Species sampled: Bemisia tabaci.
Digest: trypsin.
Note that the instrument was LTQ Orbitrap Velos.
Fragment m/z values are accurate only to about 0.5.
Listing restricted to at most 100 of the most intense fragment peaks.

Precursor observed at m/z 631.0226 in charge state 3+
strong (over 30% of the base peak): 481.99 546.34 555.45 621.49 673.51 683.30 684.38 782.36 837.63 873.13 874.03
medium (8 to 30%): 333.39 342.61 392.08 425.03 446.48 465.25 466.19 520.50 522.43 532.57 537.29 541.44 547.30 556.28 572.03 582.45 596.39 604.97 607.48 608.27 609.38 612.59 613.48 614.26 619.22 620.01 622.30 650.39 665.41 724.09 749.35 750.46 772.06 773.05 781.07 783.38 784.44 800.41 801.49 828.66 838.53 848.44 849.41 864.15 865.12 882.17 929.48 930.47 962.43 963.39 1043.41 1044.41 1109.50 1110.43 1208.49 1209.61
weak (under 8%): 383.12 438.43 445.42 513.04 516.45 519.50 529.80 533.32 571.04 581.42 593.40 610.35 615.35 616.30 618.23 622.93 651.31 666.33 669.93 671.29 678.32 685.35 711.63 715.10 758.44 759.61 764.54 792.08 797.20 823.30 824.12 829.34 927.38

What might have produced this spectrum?
- APIRPDVVNFVHTNIAK, 0.99

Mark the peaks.
- 546.34: y_5
- 683.30: y_6
- 782.36: y_7
- 929.48: y_8
- 465.25: y_8^2
- 1043.41: y_9
- 522.43: y_9^2
- 572.03: y_10^2
- 621.49: y_11^2
- 650.39: b_6
- 749.35: b_7
- 848.44: b_8
- 425.03: b_8^2
- 962.43: b_9
- 481.99: b_9^2
- 1109.50: b_10
- 555.45: b_10^2
- 604.97: b_11^2
- 673.51: b_12^2
- 724.09: b_13^2
- 781.07: b_14^2
- 837.63: b_15^2
- 873.13: b_16^2
- 547.30: y_5 isotope
- 651.31: b_6 isotope
- 684.38: y_6 isotope
- 750.46: b_7 isotope
- 783.38: y_7 isotope
- 849.41: b_8 isotope
- 930.47: y_8 isotope
- 963.39: b_9 isotope
- 1044.41: y_9 isotope
- 1110.43: b_10 isotope

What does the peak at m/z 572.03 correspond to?
m/z 572.03 represents y_10^2, namely the last 10 residues (VNFVHTNIAK), charge 2+.

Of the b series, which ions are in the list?
b6, b7, b8, b9, b10, b11, b12, b13, b14, b15 and b16.

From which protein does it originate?
Large ribosomal subunit protein uL4 C-terminal domain-containing protein (BEMITA_LOCUS12542, A0A9P0C6V3), residues 32 to 48.